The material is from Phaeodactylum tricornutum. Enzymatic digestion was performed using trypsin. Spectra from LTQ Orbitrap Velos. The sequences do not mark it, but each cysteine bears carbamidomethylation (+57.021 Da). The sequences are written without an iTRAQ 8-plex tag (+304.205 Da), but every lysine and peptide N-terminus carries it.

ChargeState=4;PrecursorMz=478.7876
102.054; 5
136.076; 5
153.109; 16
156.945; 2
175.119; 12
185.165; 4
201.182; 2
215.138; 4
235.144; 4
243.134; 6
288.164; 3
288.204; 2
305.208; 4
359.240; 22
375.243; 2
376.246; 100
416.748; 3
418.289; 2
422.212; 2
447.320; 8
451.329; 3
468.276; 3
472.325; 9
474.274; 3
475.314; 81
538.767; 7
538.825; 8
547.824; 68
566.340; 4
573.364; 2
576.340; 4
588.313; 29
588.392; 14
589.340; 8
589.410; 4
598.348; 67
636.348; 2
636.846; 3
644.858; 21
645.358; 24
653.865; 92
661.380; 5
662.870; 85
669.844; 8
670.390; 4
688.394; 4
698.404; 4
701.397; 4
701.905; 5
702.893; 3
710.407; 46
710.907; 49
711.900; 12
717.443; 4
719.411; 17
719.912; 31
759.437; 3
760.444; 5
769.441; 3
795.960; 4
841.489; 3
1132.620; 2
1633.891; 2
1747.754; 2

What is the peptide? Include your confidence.
AVIETPRGPNTIAIR 99%

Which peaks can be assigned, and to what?
* 102.054 = Imm-E
* 175.119 = y1
* 215.138 = int(TI)
* 243.134 = int(IE)
* 288.204 = y2
* 359.240 = y3
* 376.246 = b1
* 447.320 = a2
* 472.325 = y4
* 475.314 = b2
* 538.825 = y10-H2O++
* 547.824 = y10++
* 573.364 = y5
* 589.340 = y11-H2O++
* 598.348 = y11++
* 653.865 = y12-H2O++
* 661.380 = b10-H2O++
* 662.870 = y12++
* 670.390 = b10++
* 710.407 = y13-H2O++
* 710.907 = y13-NH3++
* 711.900 = b11-H2O++
* 717.443 = b4
* 719.411 = y13++
* 841.489 = y8